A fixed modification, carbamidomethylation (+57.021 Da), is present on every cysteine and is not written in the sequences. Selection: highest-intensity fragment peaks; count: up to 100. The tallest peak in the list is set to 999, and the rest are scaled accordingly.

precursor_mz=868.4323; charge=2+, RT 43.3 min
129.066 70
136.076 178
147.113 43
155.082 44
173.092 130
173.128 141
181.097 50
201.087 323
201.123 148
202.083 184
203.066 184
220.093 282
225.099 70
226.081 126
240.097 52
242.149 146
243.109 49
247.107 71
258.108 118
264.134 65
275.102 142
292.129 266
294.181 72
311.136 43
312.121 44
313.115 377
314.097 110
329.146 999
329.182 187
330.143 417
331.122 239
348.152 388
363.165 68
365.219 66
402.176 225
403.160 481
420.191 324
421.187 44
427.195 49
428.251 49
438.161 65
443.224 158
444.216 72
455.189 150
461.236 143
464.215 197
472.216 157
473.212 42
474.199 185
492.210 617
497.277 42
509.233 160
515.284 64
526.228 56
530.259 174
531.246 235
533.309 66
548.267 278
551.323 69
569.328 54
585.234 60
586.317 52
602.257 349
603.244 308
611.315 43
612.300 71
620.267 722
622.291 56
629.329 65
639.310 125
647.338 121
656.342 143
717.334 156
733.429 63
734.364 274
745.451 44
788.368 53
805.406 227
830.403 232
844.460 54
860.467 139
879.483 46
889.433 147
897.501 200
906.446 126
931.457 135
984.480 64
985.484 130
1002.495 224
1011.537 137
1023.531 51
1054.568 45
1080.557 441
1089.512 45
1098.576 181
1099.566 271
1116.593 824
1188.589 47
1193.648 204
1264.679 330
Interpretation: AEQYQPLTASVSLQNS
Reliability: 99%
Formula: C74H118N20O28
Theoretical neutral mass: 1734.8424 Da
Error: +4.4 ppm
Measured neutral mass: 1734.850 Da
Order not shown by the fragments: A1-E2, P6-L7, N15-S16
Assigned peaks: {"imm(Y)": 136.08, "a2": 173.09, "internal SL-CO": 173.13, "b2": 201.09, "internal SL": 201.12, "y2-H2O": 202.08, "y2-NH3": 203.07, "y2": 220.09, "internal EQ-H2O": 240.10, "internal LQ": 242.15, "internal QN": 243.11, "internal EQ": 258.11, "internal QY-CO": 264.13, "internal QY": 292.13, "b3-H2O": 311.14, "b3-NH3": 312.12, "b3": 329.15, "internal SLQ": 329.18, "y3-H2O": 330.14, "y3-NH3": 331.12, "y3": 348.15, "internal QYQ": 420.19, "internal VSLQ": 428.25, "y4-H2O": 443.22, "y4-NH3": 444.22, "y4": 461.24, "a4": 464.22, "b4-H2O": 474.20, "b4": 492.21, "y5-H2O": 530.26, "y5-NH3": 531.25, "y5": 548.27, "internal PLTASV": 569.33, "b5-H2O": 602.26, "b5-NH3": 603.24, "b5": 620.27, "y6-H2O": 629.33, "y6": 647.34, "y7": 734.36, "y8-NH3": 788.37, "y8": 805.41, "b7": 830.40, "y9-NH3": 889.43, "y9": 906.45, "b8": 931.46, "b9-H2O": 984.48, "b9": 1002.50, "b10": 1089.51, "y11-H2O": 1098.58, "y11-NH3": 1099.57, "y11": 1116.59, "b11": 1188.59}

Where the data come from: Source species: Homo sapiens. The technique used to fragment the peptides was HCD.